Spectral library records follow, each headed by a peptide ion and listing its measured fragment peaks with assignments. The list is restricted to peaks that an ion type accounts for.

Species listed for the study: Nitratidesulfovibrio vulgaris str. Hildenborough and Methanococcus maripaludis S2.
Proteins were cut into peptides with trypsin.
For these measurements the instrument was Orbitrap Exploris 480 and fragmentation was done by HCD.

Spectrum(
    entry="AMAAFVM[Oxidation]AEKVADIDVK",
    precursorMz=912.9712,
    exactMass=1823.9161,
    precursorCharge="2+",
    mz=np.array([104.053,120.081,129.103,130.087,147.113,203.085,246.182,274.123,330.112,345.159,348.123,361.203,464.236,474.294,492.227,660.366,880.965,887.517,903.965,1170.632,1234.634,1333.716]),
    height=np.array([0.16,0.24,1.00,0.20,0.42,0.13,0.36,0.24,0.22,0.20,0.20,0.12,0.11,0.17,0.14,0.15,0.35,0.12,0.15,0.18,0.20,0.14]),
    assignment=["immonium M","immonium F","y1-H2O","y1-NH3","y1","b2","y2","b3","internal-M[Oxidation]AE-H2O","b4","internal-M[Oxidation]AE","y3","a5","y4","b5","y6","p-CH4SO^2+","y8","p-H2O^2+","y11-CH4SO","y11","y12"]
)
Confidence in the match: 0.99

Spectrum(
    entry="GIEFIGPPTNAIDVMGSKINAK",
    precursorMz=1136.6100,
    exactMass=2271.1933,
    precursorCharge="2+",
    mz=np.array([120.081,129.102,143.118,171.114,300.156,332.194,419.231,445.279,447.225,532.313,560.310,617.330,717.430,819.931,828.445,848.460,856.955,947.533,1062.565,1063.564,1128.096,1128.603,1175.642,1246.672,1558.827,1559.831,1655.894]),
    height=np.array([0.17,0.29,0.44,0.50,0.95,0.32,0.33,0.23,0.92,0.28,0.22,0.17,0.35,0.20,1.00,0.43,0.57,0.23,0.25,0.30,0.16,0.37,0.13,0.12,0.25,0.33,0.26]),
    assignment=["immonium F","y1-H2O","a2","b2","b3","y3","a4","y4","b4","a5","b5","b6","y7","y16-NH3^2+","y16^2+","y8","y17^2+","y9","y10","b21^2+","p-NH3^2+","p-NH3^2+ isotope","y11","y12","y15","y15 isotope","y16"]
)
Confidence in the match: 0.99